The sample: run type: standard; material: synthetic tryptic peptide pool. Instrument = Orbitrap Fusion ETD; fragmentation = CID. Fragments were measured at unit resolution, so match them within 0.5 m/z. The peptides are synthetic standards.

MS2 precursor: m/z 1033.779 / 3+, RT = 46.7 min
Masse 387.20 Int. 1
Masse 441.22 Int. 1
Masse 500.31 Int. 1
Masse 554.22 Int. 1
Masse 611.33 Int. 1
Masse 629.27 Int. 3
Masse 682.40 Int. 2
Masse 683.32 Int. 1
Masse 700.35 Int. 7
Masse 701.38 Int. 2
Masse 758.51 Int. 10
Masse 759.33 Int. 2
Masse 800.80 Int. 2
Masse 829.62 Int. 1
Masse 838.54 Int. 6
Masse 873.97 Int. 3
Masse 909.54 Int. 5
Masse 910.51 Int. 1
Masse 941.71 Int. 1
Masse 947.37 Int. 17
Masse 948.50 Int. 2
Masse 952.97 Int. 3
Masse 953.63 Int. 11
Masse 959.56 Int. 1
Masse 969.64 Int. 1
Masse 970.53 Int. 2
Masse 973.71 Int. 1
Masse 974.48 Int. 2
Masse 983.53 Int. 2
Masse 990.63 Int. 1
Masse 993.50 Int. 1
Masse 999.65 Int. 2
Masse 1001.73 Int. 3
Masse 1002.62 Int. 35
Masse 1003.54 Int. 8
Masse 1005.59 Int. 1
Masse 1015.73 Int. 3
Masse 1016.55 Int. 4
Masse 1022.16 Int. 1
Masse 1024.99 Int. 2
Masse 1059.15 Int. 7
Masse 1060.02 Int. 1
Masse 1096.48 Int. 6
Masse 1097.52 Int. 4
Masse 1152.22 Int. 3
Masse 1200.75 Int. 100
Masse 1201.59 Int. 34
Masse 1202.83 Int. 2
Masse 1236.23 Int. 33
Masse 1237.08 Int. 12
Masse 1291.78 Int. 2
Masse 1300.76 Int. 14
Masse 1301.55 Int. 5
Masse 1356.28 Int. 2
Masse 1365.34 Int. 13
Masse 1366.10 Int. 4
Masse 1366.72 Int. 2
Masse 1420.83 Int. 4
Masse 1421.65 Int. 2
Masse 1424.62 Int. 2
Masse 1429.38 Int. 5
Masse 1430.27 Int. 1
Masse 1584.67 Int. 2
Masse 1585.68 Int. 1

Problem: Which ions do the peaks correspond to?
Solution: {"y11++": 758.51, "y12++ +C(cam)": 838.54, "y13++ +A": 873.97, "y14++ +A": 909.54, "y16++ +GE": 1002.62, "y17++ +I": 1059.15, "y18++ +W": 1152.22, "y19++ +P": 1200.75, "y19+++": 800.80, "y20++ +A": 1236.23, "y21++ +E": 1300.76, "y22++ +E": 1365.34, "y23++ +Q": 1429.38, "b5": 629.27, "b9": 1096.48, "y21-H2O++": 1291.78, "y23-H2O+++": 947.37, "b6-H2O": 682.40, "b9 iso1": 1097.52}

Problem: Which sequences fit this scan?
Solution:
#1 LEQEEAPWIGEAAC(cam)PGC(cam)HC(cam)WEDIWR | 99%

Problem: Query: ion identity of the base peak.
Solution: m/z 1200.75 represents y19++, namely the last 19 residues (PWIGEAACPGCHCWEDIWR), charge 2+.

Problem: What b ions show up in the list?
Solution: b5 and b9.

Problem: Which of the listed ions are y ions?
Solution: y11, y12, y13, y14, y16, y17, y18, y19, y20, y21, y22 and y23.